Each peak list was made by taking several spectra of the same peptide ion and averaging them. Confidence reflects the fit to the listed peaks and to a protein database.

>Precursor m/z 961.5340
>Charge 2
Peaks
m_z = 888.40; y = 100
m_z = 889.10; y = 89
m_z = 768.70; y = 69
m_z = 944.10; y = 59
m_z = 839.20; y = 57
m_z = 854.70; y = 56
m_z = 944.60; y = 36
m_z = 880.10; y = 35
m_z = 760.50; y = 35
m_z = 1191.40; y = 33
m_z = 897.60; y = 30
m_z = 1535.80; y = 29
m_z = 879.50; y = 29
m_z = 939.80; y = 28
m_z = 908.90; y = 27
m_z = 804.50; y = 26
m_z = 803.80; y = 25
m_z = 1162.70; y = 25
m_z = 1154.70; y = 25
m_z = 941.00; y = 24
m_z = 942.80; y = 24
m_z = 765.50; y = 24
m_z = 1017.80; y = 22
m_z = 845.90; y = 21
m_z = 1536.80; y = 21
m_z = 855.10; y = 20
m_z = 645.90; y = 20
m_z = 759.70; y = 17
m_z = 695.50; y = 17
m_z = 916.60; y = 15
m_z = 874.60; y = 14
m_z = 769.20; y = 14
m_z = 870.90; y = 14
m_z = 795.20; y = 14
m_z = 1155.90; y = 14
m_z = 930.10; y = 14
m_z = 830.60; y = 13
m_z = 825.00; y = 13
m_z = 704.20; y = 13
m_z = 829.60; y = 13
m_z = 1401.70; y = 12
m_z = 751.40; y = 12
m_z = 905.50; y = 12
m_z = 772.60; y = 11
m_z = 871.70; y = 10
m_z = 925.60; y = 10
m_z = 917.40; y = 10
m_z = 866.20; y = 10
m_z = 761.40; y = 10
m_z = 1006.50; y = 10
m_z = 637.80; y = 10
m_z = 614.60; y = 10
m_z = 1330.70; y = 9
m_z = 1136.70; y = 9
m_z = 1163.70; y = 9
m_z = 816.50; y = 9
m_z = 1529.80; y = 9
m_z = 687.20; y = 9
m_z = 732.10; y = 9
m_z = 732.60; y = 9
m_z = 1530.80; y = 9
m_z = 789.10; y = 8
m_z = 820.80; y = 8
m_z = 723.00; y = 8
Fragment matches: y7 = 760.50, y8 +R = 916.60, y9 +T = 1017.80, y10 +H = 1154.70, y14 = 1535.80, y16^2 +TA = 854.70, b9 = 905.50, b10 +T = 1006.50, b11 +R = 1162.70, b13 +PA = 1330.70, b14 +A = 1401.70, b15 +Q = 1529.80, b16^2 +F = 839.20, y10-H2O = 1136.70, b8-NH3 = 751.40, y14^2 or b8 = 768.70, y7 isotope = 761.40, y8 isotope = 917.40, b11 isotope = 1163.70, b15 isotope = 1530.80, y14 isotope = 1536.80
Ranking: {"TITAPNGLHTRPAAQFVK": 0.99}
Chemical formula: C86H140N26O24 | Bonds covered: 10 of 17 | Protein match: Phosphocarrier protein HPr (ptsH, P0AA04) | Location: 7-24 | Order taken from the database: T1-I2, T3-A4, P5-L8, P12-A13, V17-K18

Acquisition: Source organism: Escherichia coli. The method of fragmentation was CID. Fragment masses are of low resolution, good to about 0.5 m/z.